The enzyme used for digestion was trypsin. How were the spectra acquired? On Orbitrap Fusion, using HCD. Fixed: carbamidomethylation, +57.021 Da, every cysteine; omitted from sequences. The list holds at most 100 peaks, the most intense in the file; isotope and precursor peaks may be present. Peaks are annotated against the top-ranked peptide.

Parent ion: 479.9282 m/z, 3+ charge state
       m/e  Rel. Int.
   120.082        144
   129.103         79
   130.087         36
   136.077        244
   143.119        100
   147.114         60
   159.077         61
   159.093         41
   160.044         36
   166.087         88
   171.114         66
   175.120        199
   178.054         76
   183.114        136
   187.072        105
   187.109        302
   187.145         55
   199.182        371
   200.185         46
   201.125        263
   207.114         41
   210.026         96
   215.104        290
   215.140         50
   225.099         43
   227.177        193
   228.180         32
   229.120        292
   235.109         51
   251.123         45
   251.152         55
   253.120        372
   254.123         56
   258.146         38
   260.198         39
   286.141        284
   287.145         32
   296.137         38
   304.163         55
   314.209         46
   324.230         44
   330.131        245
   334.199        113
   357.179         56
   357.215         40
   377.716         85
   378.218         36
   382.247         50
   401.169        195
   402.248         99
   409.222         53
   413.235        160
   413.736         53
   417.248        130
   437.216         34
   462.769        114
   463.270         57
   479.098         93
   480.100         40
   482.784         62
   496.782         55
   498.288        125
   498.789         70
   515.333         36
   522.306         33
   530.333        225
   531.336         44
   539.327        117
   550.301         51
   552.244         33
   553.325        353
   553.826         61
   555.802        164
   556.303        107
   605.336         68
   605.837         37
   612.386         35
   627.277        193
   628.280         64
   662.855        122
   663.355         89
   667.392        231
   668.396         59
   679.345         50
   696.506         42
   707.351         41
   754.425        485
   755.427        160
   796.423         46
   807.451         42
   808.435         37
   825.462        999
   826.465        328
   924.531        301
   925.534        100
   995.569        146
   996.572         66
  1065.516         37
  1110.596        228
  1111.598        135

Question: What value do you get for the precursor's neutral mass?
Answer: M = (m/z − 1.00728) × 3 = 1436.763 Da.

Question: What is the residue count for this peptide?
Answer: 13 residues in total.

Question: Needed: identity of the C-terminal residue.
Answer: Arginine (R).

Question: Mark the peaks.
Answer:
  175.120 y1
  304.163 y2
  417.248 y3
  530.333 y4
  667.392 y5
  334.199 y5 2+
  754.425 y6
  377.716 y6 2+
  825.462 y7
  413.235 y7 2+
  924.531 y8
  462.769 y8 2+
  995.569 y9
  498.288 y9 2+
  1110.596 y10
  555.802 y10 2+
  605.336 y11 2+
  662.855 y12 2+
  229.120 b2
  807.451 y7-H2O
  808.435 y7-NH3
  201.125 a2
  143.119 int(AV-CO)
  159.077 int(AS)
  171.114 int(AV)
  187.072 int(DA)
  187.109 int(DV-CO)
  199.182 int(LI-CO)
  215.104 int(DV)
  225.099 int(SH)
  227.177 int(LI)
  251.152 int(HL)
  258.146 int(VAS)
  286.141 int(VDA)
  296.137 int(ASH)
  330.131 int(DVD)
  357.179 int(DAVA)
  401.169 int(DVDA)
  409.222 int(ASHL)
  200.185 int(LI-CO) 13C
  228.180 int(LI) 13C
  287.145 int(VDA) 13C
  378.218 y6 2+ 13C
  413.736 y7 2+ 13C
  463.270 y8 2+ 13C
  498.789 y9 2+ 13C
  531.336 y4 13C
  556.303 y10 2+ 13C
  605.837 y11 2+ 13C
  663.355 y12 2+ 13C
  668.396 y5 13C
  755.427 y6 13C
  826.465 y7 13C
  925.534 y8 13C
  996.572 y9 13C
  1111.598 y10 13C

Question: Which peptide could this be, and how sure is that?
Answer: {"IDVDAVASHLIER": "99%"}